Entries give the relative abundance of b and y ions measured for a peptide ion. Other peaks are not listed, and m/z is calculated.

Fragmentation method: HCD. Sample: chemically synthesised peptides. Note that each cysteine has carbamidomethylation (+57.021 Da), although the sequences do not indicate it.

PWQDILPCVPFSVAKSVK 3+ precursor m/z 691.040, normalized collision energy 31
(962.567, 100) y9
(753.393, 64) b6
(481.787, 57) y9(2+)
(640.309, 37) b5
(527.225, 27) b4
(718.446, 25) y7
(659.863, 21) y12(2+)
(284.139, 18) b2
(412.198, 17) b3
(865.514, 14) y8
(1010.476, 13) b8
(532.345, 10) y5
(1318.719, 10) y12
(461.308, 6) y4
(1061.635, 6) y10
(147.113, 5) y1
(1109.545, 5) b9
(333.213, 4) y3
(631.414, 4) y6
(716.405, 4) y13(2+)
(531.321, 3) y10(2+)
(1221.666, 3) y11
(830.461, 2) y15(2+)
(894.490, 2) y16(2+)
(246.181, 1) y2
(433.261, 1) y8(2+)
(850.446, 1) b7

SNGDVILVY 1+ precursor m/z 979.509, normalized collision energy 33
(374.131, 100) b4
(473.199, 94) b5
(586.283, 66) b6
(699.367, 27) b7
(202.082, 21) b2
(281.150, 14) y2
(259.104, 10) b3
(182.081, 4) y1
(798.436, 4) b8

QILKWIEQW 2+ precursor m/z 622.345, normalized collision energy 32
(205.097, 100) y1
(1002.541, 27) y7
(333.156, 23) y2
(242.150, 21) b2
(889.457, 19) y6
(911.535, 19) b7
(355.234, 14) b3
(669.408, 13) b5
(456.271, 9) b7(2+)
(1039.594, 9) b8

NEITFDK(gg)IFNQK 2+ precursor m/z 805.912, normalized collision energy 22
(1254.648, 100) y9
(244.093, 66) b2
(684.370, 63) y10(2+)
(357.177, 52) b3
(536.283, 42) y4
(1006.532, 38) y7
(1153.600, 37) y8
(389.214, 32) y3
(748.891, 31) y11(2+)
(458.225, 26) b4
(891.505, 22) y6
(1222.610, 21) b9
(649.367, 20) y5
(1075.542, 20) b8
(1367.732, 19) y10
(627.828, 17) y9(2+)
(275.171, 10) y2
(720.320, 9) b6
(962.458, 9) b7
(1336.653, 8) b10
(1464.712, 7) b11
(147.113, 6) y1
(605.293, 3) b5

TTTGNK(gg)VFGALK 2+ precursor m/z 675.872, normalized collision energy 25
(574.825, 100) y10(2+)
(1047.595, 41) y9
(1148.642, 35) y10
(535.324, 26) y5
(634.392, 20) y6
(388.255, 18) y4
(203.103, 16) b2
(625.349, 16) y11(2+)
(147.113, 12) y1
(260.197, 11) y2
(816.421, 11) b7
(1204.632, 11) b11
(876.530, 10) y7
(1091.548, 10) b10
(717.353, 9) b6
(963.489, 9) b8
(990.573, 9) y8
(524.301, 8) y9(2+)
(331.234, 2) y3
(495.790, 2) y8(2+)

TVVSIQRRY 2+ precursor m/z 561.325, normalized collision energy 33
(201.123, 100) b2
(470.788, 30) b8(2+)
(461.267, 22) y7(2+)
(822.458, 14) y6
(300.192, 13) b3
(921.526, 13) y7
(510.801, 11) y8(2+)
(338.182, 10) y2
(784.468, 7) b7
(387.224, 6) b4
(411.733, 6) y6(2+)
(182.081, 5) y1
(368.217, 4) y5(2+)
(622.342, 3) y4
(494.283, 2) y3
(735.426, 2) y5

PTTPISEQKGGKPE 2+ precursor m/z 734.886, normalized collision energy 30
(245.113, 100) y2
(1169.616, 94) y11
(635.836, 70) y12(2+)
(585.312, 66) y11(2+)
(1224.658, 33) b12
(612.833, 28) b12(2+)
(199.108, 24) b2
(959.479, 23) y9
(300.155, 22) b3
(726.367, 21) b7
(1270.664, 18) y12
(615.346, 13) y6
(686.359, 13) y13(2+)
(487.251, 12) y5
(982.520, 11) b9
(510.292, 10) b5
(872.447, 9) y8
(743.405, 8) y7
(1072.563, 7) y10

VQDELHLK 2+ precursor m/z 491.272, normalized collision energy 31
(754.409, 100) y6
(397.256, 26) y3
(228.134, 24) b2
(882.468, 24) y7
(510.340, 16) y4
(639.382, 15) y5
(260.197, 13) y2
(147.113, 10) y1
(441.738, 7) y7(2+)
(343.161, 4) b3
(722.347, 4) b6
(472.204, 2) b4
(361.677, 1) b6(2+)
(835.431, 1) b7